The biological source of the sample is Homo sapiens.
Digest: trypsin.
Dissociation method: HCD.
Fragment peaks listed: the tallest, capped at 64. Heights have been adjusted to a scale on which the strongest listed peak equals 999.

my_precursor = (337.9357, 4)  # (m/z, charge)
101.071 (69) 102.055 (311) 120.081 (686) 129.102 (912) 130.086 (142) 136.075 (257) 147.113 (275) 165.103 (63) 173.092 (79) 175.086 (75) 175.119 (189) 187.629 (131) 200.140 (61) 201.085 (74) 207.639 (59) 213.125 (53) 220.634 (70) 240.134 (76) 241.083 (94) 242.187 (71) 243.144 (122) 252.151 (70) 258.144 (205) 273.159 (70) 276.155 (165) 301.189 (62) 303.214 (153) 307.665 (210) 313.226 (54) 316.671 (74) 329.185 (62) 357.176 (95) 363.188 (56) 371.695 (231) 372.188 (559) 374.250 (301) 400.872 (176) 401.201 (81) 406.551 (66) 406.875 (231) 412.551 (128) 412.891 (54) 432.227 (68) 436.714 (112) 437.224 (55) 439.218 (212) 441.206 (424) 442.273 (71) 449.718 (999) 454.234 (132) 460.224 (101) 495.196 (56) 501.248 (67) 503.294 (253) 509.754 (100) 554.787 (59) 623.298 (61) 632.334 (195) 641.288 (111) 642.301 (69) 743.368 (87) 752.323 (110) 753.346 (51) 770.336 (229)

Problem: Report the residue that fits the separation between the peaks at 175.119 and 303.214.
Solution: A residue mass of 128.095, that of lysine (K), matches the observed gap of 128.095.

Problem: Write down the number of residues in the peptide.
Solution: 11 amino acid residues.

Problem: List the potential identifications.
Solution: LKAEFQEEAKR
Confidence in the match: firm, 99%
Alternative assignments: n/a

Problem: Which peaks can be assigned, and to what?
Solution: y1 at 175.119, y2 at 303.214, y3 at 374.250, y3++ at 187.629, y4 at 503.294, y4++ at 252.151, y5 at 632.334, y5++ at 316.671, y7++ at 454.234, y10+++ at 412.551, b2 at 242.187, b3 at 313.226, y4-H2O++ at 243.144, y5-H2O++ at 307.665, y6-NH3 at 743.368, y6-H2O++ at 371.695, y6-NH3++ at 372.188, y8-H2O++ at 509.754, b4-NH3++ at 213.125, imm. Q at 101.071, imm. E at 102.055, imm. F at 120.081

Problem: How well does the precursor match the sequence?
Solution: Error -0.7 ppm vs. calculated m/z 337.9359.

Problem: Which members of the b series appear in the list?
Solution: b2 and b3.

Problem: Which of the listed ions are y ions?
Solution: y1, y2, y3, y4, y5, y7 and y10.